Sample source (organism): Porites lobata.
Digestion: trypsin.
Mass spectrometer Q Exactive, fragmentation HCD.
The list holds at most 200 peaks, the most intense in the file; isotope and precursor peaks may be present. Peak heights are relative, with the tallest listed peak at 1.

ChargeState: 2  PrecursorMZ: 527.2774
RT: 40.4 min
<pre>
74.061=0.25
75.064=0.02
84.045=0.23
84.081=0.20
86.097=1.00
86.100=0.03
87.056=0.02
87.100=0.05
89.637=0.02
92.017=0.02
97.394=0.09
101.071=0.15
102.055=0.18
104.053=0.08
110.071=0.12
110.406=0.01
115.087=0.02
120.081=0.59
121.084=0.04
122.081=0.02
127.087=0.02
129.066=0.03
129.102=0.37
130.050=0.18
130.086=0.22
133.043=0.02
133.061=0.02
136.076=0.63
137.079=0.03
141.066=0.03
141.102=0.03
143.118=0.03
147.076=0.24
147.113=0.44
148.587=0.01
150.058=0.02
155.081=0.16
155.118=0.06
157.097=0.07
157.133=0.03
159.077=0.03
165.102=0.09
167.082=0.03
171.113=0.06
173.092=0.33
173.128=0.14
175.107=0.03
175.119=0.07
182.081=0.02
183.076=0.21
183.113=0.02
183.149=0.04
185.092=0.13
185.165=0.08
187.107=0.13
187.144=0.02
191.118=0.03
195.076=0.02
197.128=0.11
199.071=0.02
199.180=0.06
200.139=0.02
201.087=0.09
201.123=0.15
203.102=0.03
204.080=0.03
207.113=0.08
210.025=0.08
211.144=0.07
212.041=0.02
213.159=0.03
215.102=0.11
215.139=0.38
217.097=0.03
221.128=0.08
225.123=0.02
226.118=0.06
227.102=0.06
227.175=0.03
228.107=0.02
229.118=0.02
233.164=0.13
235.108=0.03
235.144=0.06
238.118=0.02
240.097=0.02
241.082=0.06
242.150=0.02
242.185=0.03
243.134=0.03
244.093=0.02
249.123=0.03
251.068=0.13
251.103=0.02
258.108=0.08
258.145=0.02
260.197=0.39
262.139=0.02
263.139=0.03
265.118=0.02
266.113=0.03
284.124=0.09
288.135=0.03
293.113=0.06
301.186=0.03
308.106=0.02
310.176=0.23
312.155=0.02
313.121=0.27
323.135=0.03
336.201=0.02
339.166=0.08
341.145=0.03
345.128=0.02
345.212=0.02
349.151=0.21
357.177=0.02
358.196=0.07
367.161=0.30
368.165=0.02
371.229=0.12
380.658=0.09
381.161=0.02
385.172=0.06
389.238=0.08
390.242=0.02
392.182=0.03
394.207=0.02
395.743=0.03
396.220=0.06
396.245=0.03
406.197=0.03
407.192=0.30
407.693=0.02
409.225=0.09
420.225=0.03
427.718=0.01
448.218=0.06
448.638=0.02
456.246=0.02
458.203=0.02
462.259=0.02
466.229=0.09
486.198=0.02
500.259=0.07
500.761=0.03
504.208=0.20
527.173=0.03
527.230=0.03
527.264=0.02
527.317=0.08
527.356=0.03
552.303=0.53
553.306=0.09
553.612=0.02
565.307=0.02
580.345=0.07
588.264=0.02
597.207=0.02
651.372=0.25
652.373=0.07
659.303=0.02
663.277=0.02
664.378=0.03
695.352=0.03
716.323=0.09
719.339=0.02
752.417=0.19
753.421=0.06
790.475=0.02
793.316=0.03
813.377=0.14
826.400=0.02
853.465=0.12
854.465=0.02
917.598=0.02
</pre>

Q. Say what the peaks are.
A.
mz,ion
147.113,y1
260.197,y2
389.238,y3
552.303,y4
651.372,y5
752.417,y6
853.465,y7
201.087,b2
129.102,y1-H2O
130.086,y1-NH3
242.185,y2-H2O
371.229,y3-H2O
183.076,b2-H2O
284.124,b3-H2O
385.172,b4-H2O
102.055,a1
173.092,a2
392.182,internal-VYE
406.197,internal-YEL
74.061,immonium T
84.045,immonium E-H2O
84.081,immonium K-NH3
86.097,immonium L/I
136.076,immonium Y
75.064,immonium T isotope
87.100,immonium L/I isotope
137.079,immonium Y isotope
390.242,y3 isotope
553.306,y4 isotope
652.373,y5 isotope
753.421,y6 isotope
854.465,y7 isotope

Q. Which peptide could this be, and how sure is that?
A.
1. EATTVYELK, 99%